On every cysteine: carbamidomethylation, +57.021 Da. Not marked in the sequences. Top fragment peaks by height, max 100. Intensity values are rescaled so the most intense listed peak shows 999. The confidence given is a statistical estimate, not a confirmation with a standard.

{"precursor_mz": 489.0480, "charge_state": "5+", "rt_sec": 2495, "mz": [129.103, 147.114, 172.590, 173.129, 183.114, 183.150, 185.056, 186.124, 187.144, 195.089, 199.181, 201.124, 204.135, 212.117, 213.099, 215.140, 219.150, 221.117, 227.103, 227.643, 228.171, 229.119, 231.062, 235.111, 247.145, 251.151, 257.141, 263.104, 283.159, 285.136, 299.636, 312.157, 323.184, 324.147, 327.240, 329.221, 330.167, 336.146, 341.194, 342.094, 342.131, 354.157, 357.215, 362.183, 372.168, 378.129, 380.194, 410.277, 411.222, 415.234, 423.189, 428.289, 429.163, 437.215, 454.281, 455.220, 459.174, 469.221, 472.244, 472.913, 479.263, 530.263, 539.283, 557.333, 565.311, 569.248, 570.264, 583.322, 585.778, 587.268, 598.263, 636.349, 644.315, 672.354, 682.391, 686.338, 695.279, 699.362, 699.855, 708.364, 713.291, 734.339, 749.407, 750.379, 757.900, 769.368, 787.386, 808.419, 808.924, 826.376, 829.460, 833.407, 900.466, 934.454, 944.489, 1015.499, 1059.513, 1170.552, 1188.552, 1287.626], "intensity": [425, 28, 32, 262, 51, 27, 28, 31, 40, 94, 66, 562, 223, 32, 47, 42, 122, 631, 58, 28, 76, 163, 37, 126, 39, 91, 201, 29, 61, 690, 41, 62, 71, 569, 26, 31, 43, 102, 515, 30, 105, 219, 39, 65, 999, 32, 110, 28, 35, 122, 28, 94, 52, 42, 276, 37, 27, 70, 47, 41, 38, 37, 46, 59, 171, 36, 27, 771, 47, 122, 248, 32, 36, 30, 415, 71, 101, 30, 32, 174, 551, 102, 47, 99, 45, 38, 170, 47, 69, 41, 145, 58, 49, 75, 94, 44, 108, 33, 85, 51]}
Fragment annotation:
147.114	y1+
204.135	y2+
341.194	y3+
454.281	y4+
227.643	y4++
583.322	y5+
682.391	y6+
829.460	y7+
415.234	y7++
944.489	y8+
1059.513	y9+
530.263	y9++
1188.552	y10+
1287.626	y11+
644.315	y11++
708.364	y12++
757.900	y13++
808.419	y14++
539.283	y14+++
285.136	b2+
372.168	b3+
469.221	b4+
235.111	b4++
598.263	b5+
299.636	b5++
713.291	b6+
826.376	b7+
129.103	y1-H2O+
186.124	y2-H2O+
323.184	y3-H2O+
565.311	y5-H2O+
283.159	y5-H2O++
1170.552	y10-H2O+
585.778	y10-H2O++
699.362	y12-H2O++
699.855	y12-NH3++
354.157	b3-H2O+
695.279	b6-H2O+
257.141	a2+
173.129	internal-TV-CO
183.114	internal-TV-H2O
187.144	internal-LT-CO
195.089	internal-HG
201.124	internal-TV
215.140	internal-LT
219.150	internal-FV-CO
227.103	internal-PE
228.171	internal-VK
229.119	internal-DL
231.062	internal-DD
247.145	internal-FV
251.151	internal-IH
263.104	internal-DF
312.157	internal-DLT-H2O
327.240	internal-VKV
329.221	internal-TVK
330.167	internal-DLT
342.131	internal-PED
357.215	internal-KVQ[+0.9840]
362.183	internal-EIH-H2O
378.129	internal-DDF
380.194	internal-EIH
428.289	internal-TVKV
429.163	internal-SPED
437.215	internal-EIHG
459.174	internal-VQ[+0.9840]DD
472.244	internal-KVQ[+0.9840]D
479.263	internal-VEIH
808.924	y14++ isotope
Possible sequences:
  HFSPEDLTVKVQ[+0.9840]DDFVEIHGK (99%)
Modified residues: deamidation on Q12
Monoisotopic mass: 2440.1911 Da
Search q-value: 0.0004
Protein's organism: Homo sapiens
Neutral mass: 2440.204 Da

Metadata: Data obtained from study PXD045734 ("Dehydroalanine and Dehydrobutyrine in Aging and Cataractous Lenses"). The specimen is from Homo sapiens. Sample details: material: lens fiber cells; extract: urea-insoluble fraction; lens region: outer nucleus. Peptides were produced with trypsin as the protease. Data were collected with HCD fragmentation on Q Exactive.